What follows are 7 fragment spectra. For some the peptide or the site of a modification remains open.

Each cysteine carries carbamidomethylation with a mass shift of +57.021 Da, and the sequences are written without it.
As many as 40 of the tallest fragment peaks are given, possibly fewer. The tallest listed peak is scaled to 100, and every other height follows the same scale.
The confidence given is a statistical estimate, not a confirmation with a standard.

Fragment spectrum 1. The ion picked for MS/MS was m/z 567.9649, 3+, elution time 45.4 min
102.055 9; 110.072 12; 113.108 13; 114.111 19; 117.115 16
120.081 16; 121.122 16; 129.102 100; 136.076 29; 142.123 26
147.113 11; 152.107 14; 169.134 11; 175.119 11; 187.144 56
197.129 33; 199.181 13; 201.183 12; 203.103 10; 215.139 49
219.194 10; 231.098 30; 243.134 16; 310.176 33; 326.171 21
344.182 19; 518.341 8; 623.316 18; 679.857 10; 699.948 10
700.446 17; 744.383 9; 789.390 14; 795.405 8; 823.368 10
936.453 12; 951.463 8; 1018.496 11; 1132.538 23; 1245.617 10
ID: LTEIINTQHENVKY
Confidence in the match: very high, 99%
Modifications: none; Bond coverage: 7 of 13
Fragment assignments:
- 102.06: imm(E)
- 110.07: imm(H)
- 136.08: imm(Y)
- 187.14: a2
- 197.13: b2-18
- 203.10: int TE-28
- 215.14: b2
- 231.10: int TE
- 243.13: int EI
- 310.18: y2
- 326.17: b3-18
- 344.18: b3
- 623.32: y10^2
- 679.86: y11^2
- 744.38: y12^2
- 789.39: y6
- 1018.50: y8
- 1132.54: y9
- 1245.62: y10

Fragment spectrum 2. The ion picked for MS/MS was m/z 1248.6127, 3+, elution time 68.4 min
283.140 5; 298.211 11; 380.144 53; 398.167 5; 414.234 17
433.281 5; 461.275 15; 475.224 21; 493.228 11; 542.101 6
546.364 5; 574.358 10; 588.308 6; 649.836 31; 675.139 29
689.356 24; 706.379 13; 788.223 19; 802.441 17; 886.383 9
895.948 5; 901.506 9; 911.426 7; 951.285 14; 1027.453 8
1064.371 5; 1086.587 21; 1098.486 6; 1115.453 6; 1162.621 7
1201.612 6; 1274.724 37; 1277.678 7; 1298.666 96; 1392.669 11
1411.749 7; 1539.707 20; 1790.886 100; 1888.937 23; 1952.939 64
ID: LDFEQEMATVASSSSLEKSYELPDGQVITIGNER
Confidence in the match: high, 90%
Modifications: none; Bond coverage: 10 of 33
Fragment assignments:
- 380.14: int SYE
- 398.17: int PDGQ
- 475.22: y4
- 493.23: int SYEL
- 588.31: y5
- 649.84: y12^2
- 689.36: y6
- 706.38: y13^2
- 802.44: y7
- 895.95: y16^2
- 901.51: y8
- 1086.59: y10
- 1201.61: y11
- 1298.67: y12
- 1411.75: y13
- 1790.89: y16

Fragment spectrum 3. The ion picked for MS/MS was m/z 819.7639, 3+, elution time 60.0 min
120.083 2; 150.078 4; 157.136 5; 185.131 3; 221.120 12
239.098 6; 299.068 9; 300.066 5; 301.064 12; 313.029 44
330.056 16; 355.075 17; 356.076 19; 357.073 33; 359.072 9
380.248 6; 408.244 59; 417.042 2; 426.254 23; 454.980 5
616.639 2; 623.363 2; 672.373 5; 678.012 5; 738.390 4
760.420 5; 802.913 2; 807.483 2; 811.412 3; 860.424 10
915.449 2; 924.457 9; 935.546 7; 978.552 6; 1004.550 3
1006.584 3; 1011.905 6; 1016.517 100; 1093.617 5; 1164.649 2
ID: AILKALQDEWDAVMLHSFTLR
Confidence in the match: high, 90%
Modifications: none; Bond coverage: 9 of 20
Fragment assignments:
- 120.08: imm(F)
- 157.14: a2
- 185.13: b2
- 623.36: y5
- 738.39: y12^2
- 760.42: y6
- 802.91: y13^2
- 860.42: y14^2
- 915.45: y15-18^2
- 924.46: y15^2
- 1004.55: y8
- 1016.52: y17^2

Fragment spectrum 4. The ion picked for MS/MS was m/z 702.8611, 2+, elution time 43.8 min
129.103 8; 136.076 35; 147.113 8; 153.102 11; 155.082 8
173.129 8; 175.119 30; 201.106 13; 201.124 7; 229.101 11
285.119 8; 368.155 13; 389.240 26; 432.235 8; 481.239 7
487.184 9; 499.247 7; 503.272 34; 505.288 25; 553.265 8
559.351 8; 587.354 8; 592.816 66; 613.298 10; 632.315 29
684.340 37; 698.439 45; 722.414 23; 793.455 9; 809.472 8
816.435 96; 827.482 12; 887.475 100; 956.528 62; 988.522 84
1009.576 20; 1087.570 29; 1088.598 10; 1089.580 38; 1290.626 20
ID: LSN(deam)TTAIAEAWAR
Confidence in the match: high, 95%
Modifications: deamidation on N3; Bond coverage: 9 of 12
Fragment assignments:
- 173.13: a2
- 175.12: y1
- 201.12: b2
- 432.24: y3
- 503.27: y4
- 632.32: y5
- 816.44: y7
- 887.48: y8
- 988.52: y9
- 1089.58: y10

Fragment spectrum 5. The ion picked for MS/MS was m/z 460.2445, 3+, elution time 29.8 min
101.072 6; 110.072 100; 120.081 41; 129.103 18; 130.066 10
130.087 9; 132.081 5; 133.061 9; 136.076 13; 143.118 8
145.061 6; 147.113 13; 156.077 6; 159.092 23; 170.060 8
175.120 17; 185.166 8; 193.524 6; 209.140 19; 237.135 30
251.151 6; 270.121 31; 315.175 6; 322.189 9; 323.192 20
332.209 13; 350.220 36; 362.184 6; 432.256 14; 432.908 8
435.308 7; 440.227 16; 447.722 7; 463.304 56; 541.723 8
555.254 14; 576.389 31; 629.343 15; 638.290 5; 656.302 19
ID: HVIILM(ox)TDGLHN
Confidence in the match: very high, 99%
Modifications: oxidation on M6; Bond coverage: 9 of 11
Fragment assignments:
- 110.07: imm(H)
- 133.06: y1
- 209.14: a2
- 237.14: b2
- 251.15: int LH
- 270.12: y2
- 332.21: b3-18
- 350.22: b3
- 435.31: a4
- 440.23: y4
- 463.30: b4
- 555.25: y5
- 576.39: b5
- 638.29: y6-18
- 656.30: y6

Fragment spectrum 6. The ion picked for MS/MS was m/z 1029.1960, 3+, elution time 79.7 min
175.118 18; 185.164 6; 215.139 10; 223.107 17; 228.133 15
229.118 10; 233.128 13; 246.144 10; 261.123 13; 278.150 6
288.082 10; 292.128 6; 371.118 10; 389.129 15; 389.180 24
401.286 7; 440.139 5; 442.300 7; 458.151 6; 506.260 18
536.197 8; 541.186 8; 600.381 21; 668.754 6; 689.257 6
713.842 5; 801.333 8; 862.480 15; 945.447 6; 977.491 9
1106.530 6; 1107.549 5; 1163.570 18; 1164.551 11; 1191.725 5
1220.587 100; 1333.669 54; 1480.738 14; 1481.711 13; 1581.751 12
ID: IQKGVFEVKSTNGDTFLGGEDFDQALLR with an M+1 precursor
Confidence in the match: high, 85%
Modifications: none; Bond coverage: 8 of 27
Fragment assignments:
- 175.12: y1
- 228.13: int LGG
- 229.12: int EV
- 401.29: y3
- 600.38: y5
- 862.48: y7
- 1163.57: y10
- 1220.59: y11
- 1333.67: y12
- 1480.74: y13

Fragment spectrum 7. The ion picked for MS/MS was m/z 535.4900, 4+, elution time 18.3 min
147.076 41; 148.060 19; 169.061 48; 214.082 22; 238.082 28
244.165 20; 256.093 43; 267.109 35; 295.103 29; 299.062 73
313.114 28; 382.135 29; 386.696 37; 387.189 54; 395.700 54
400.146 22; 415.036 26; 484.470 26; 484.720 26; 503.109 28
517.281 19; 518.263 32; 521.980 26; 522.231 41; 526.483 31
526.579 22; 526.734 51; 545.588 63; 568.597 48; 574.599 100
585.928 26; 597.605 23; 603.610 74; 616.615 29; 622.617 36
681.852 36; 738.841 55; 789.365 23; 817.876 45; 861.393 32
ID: EGSGSSGTGEQKEDQ(deam)KEEKQ
Confidence in the match: low, 45%
Other contenders: EGSGSSGTGEQKEDQKEEKQ(deam) - very low, 35%; EGSGSSGTGEQ(deam)KEDQKEEKQ - very low, 10%
Positional isomers that this scan does not fully resolve.
Fragment assignments under the best match:
- 147.08: y1
- 169.06: b2-18
- 256.09: b3-18
- 313.11: b4-18
- 386.70: y6-18^2
- 387.19: y3-17
- 395.70: y6^2
- 400.15: b5-18
- 526.58: y13^3
- 545.59: y14^3
- 574.60: y15^3
- 603.61: y16^3
- 622.62: y17^3
- 738.84: y12^2
- 789.37: y13^2
- 817.88: y14^2
- 861.39: y15^2

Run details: The sample originates from Homo sapiens. Fragmentation: HCD.